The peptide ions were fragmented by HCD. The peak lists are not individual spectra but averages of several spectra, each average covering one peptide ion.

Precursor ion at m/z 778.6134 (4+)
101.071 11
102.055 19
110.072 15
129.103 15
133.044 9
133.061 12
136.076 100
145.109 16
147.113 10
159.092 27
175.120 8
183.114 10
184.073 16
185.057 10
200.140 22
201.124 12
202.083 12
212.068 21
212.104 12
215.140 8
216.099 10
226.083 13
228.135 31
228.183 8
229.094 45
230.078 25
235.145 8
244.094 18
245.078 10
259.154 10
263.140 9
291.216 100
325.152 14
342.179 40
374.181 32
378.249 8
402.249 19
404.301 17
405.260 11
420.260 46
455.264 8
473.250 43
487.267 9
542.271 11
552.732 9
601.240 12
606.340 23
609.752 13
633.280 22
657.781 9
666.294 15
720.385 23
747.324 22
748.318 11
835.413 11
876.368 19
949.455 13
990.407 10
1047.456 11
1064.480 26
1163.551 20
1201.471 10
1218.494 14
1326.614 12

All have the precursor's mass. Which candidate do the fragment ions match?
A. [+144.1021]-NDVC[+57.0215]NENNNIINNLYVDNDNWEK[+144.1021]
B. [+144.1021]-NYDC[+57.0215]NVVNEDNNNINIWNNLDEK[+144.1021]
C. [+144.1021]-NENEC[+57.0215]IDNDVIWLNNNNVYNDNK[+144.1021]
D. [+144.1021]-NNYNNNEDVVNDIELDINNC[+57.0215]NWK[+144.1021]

A. Matching the b and y ions to the spectrum gives 17 for A, 3 for B, 3 for C and 2 for D.

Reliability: 0.99
Peak annotations: immonium Y at 136.076, y1 at 291.216, y2 at 420.260, int NN at 229.094, b3 at 473.250, int NNI at 342.179, b2 at 374.181, int NI at 228.135, immonium W at 159.092, y7 at 1064.480, int DN at 230.078, y3 at 606.340, y4 at 720.385, int NI-CO at 200.140, b5 at 747.324, b4 at 633.280, y8 at 1163.551, b6 at 876.368, y2-H2O at 402.249, immonium E at 102.055, int NE at 244.094, tag ion at 145.109, b9 at 1218.494, y6 at 949.455, int NE-H2O at 226.083, int DN-CO at 202.083, y9 at 1326.614, y5 at 835.413, y7-NH3 at 1047.456, b5 isotope at 748.318, b7 at 990.407, int NE-CO at 216.099, b1 at 259.154, b9-NH3 at 1201.471, int YV at 263.140, immonium C(cam) at 133.044, int YV-CO at 235.145, int NNII at 455.264